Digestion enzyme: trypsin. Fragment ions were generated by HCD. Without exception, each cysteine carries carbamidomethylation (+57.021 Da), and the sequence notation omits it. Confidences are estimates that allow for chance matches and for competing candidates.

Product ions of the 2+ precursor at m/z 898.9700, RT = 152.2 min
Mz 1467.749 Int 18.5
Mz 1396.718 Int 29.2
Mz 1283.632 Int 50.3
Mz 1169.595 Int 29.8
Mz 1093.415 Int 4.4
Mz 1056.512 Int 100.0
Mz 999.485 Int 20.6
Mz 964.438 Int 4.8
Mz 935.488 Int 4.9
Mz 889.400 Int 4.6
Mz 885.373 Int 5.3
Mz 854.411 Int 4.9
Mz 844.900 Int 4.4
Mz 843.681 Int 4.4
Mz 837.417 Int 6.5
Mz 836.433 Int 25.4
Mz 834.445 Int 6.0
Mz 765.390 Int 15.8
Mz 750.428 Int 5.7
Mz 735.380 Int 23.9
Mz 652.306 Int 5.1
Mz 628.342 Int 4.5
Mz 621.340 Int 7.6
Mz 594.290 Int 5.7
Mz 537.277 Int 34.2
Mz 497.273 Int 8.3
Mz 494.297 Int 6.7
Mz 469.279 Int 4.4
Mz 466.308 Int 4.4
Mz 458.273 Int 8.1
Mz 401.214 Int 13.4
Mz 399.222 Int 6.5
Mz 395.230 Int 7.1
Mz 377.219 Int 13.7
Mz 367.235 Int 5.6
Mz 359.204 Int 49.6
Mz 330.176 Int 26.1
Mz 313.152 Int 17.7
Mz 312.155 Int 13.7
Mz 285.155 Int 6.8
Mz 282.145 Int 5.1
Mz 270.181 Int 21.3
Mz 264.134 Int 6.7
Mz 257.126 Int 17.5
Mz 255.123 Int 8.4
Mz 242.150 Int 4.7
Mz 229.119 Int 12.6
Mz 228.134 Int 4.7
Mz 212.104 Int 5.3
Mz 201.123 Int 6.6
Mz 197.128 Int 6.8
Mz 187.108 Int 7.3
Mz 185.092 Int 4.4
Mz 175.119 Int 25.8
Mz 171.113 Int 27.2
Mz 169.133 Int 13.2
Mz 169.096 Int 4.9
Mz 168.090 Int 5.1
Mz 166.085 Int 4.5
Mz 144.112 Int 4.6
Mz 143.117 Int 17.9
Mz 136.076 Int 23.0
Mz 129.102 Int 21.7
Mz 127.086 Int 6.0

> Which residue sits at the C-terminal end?
Arginine (R).

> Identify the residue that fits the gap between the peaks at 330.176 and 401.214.
Spacing 71.038 -> alanine (A), residue mass 71.037.

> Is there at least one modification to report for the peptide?
Yes, the peptide bears carbamylation on the N-terminus.

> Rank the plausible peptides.
[Carbamyl]-TGKALNLGYALDYAQR
Posterior probability: 99%

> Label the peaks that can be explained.
y9 at 1056.51 | y11 at 1283.63 | y4 at 537.28 | y10 at 1169.60 | y12 at 1396.72 | int LG at 171.11 | b3 at 330.18 | y1 at 175.12 | y7 at 836.43 | imm(Y) at 136.08 | y8 at 999.49 | y13 at 1467.75 | int LG-CO at 143.12 | b3-NH3 at 313.15 | y6 at 765.39 | b4 at 401.21 | int LD at 229.12 | b5-NH3 at 497.27 | int NLG at 285.16 | int LD-CO at 201.12 | y5 at 652.31 | int LN at 228.13 | b6 at 628.34

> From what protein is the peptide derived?
Collagen alpha-3(VI) chain (COL6A3, P12111), residues 910 to 925.

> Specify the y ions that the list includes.
y1, y4, y5, y6, y7, y8, y9, y10, y11, y12 and y13.

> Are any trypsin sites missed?
The count is 1, after K3.

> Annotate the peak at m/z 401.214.
Peak m/z 401.214 -> b4: the first 4 residues (TGKA), charge 1+.